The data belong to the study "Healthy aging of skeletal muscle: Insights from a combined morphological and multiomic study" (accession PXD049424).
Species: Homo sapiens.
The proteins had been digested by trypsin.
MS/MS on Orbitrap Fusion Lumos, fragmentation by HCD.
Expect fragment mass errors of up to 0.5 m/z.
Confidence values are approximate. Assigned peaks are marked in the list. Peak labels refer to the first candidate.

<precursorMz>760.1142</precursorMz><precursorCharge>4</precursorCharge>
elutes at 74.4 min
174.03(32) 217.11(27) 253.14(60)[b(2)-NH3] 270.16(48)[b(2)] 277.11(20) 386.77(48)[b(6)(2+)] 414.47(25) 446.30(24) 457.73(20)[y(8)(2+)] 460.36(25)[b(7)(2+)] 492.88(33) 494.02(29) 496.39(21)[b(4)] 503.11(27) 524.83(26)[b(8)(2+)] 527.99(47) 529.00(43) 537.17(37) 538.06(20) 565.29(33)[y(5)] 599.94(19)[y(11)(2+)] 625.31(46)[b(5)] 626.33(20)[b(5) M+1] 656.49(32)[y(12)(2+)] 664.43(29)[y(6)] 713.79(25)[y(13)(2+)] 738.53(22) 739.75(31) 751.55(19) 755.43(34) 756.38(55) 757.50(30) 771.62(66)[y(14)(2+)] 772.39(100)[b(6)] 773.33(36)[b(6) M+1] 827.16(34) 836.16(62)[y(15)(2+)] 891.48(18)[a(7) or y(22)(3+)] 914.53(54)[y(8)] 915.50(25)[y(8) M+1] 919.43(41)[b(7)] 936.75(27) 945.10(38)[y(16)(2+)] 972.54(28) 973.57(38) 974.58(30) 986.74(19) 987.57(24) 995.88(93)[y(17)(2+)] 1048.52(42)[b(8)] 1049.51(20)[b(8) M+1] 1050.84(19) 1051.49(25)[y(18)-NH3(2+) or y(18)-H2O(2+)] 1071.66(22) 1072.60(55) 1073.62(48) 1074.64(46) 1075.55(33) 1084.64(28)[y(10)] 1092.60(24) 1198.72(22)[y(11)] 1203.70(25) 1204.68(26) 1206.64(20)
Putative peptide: LRPEEM[+15.9949]FETW[+31.9898]EDDLNGIHIVAFAEK
Confidence: fairly high, 85%
Elemental formula: C135H201N33O45S
Monoisotopic mass: 3036.4175 Da
Mass error: +3.4 ppm
Bonds covered: 16 of 24
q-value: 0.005
Source protein: Calsequestrin-2 (CASQ2, O14958)
Residues: 252-276
Protein's organism: Homo sapiens
Precursor neutral mass: 3036.428 Da
Stretches of unproven order: L1-R2, P3-E4, G16-I17, H18-I19, A21-K25